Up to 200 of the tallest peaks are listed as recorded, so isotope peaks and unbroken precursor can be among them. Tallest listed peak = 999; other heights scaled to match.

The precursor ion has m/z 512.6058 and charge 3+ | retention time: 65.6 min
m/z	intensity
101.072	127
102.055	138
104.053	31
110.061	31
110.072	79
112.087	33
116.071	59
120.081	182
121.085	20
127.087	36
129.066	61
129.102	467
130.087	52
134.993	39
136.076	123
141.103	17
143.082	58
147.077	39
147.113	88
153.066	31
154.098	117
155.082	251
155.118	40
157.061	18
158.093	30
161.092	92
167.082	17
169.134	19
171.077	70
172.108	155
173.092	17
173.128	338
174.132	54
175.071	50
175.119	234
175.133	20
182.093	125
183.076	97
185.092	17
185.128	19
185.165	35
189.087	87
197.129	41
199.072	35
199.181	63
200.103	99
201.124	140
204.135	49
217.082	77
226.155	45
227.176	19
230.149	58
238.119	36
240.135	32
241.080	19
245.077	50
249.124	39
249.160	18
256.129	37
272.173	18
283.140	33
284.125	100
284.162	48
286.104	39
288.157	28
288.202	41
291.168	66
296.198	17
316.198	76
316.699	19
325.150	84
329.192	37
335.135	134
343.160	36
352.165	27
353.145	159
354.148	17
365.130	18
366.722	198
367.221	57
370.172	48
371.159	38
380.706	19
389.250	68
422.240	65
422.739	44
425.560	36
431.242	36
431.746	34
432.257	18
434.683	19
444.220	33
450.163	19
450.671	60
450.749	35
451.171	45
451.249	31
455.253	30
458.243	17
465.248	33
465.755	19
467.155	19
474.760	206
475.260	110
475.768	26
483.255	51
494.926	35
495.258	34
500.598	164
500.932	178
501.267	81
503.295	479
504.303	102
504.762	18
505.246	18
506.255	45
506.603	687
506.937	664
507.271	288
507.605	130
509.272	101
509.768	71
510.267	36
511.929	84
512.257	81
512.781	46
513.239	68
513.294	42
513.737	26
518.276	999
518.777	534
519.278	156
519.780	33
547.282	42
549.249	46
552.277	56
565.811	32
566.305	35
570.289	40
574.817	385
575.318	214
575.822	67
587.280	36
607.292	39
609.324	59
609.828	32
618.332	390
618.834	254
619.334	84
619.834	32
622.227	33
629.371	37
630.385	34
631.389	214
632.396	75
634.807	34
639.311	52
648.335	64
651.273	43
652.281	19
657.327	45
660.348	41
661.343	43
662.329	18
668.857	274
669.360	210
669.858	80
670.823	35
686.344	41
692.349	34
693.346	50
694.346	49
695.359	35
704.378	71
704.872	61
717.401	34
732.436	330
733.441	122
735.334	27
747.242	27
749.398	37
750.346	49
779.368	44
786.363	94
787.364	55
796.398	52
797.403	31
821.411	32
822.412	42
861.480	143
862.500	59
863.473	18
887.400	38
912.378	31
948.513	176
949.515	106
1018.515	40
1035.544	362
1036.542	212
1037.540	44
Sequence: QATSISSETKNTLR
Match confidence: 99%
Calculated mass: 1534.7951 Da
Error: +0.3 ppm
Explained intensity: 68%
Protein: DNA mismatch repair protein Msh6 (MSH6, P52701)
Neutral mass: 1534.796 Da
Interpreted peaks: a1+ 101.072, E immonium 102.055, R-NH3 immonium 112.087, SS-CO internal 147.077, AT-H2O internal 155.082, SS-H2O internal 157.061, y1-NH3+ 158.093, TS-CO internal 161.092, TS-H2O internal 171.077, a2+ 172.108, AT internal 173.092, SI-CO internal 173.128, SI-CO internal 13C 174.132, SS internal 175.071, y1+ 175.119, b2-H2O+ 182.093, b2-NH3+ 183.076, TS internal 189.087, SE-H2O internal 199.072, b2+ 200.103, SI internal 201.124, SE internal 217.082, TK internal 230.149, b3-H2O+ 283.140, b3-NH3+ 284.125, SIS internal 288.157, y2+ 288.202, y5++ 316.198, y5++ 13C 316.699, y6++ 366.722, y6++ 13C 367.221, b4-H2O+ 370.172, b4-NH3+ 371.159, y3+ 389.250, y7-H2O++ 422.240, y7-H2O++ 13C 422.739, y7++ 431.242, y7++ 13C 431.746, y8++ 474.760, y8++ 13C 475.260, b5-H2O+ 483.255, y4+ 503.295, y4+ 13C 504.303, precursor-H2O+++ 506.603, precursor-H2O+++ 13C 506.937, precursor-H2O+++ 13C2 507.271, precursor-H2O+++ 13C3 507.605, y9-H2O++ 509.272, y9++ 518.276, y9++ 13C 518.777, y9++ 13C2 519.278, y9++ 13C3 519.780, y10-H2O++ 565.811, y10-NH3++ 566.305, b6-H2O+ 570.289, y10++ 574.817, y10++ 13C 575.318, y10++ 13C2 575.822, y11-H2O++ 609.324, y11-H2O++ 13C 609.828, y11++ 618.332, y11++ 13C 618.834, y11++ 13C2 619.334, y11++ 13C3 619.834, y5+ 631.389, y5+ 13C 632.396, b7-H2O+ 657.327, y12-NH3++ 660.348, y12++ 668.857, y12++ 13C 669.360, y12++ 13C2 669.858, y13++ 704.378, y6+ 732.436, y6+ 13C 733.441, b8-H2O+ 786.363, b8-H2O+ 13C 787.364, y7+ 861.480, y8+ 948.513, y8+ 13C 949.515, y9-NH3+ 1018.515, y9+ 1035.544, y9+ 13C 1036.542, y9+ 13C2 1037.540

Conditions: Sampled organism(s): Homo sapiens. Recorded for this sample: strain: HCC1143; material: cells; extract: HLA class I bound peptides (immunoprecipitation); method: Q Exactive. Acquired with HCD fragmentation.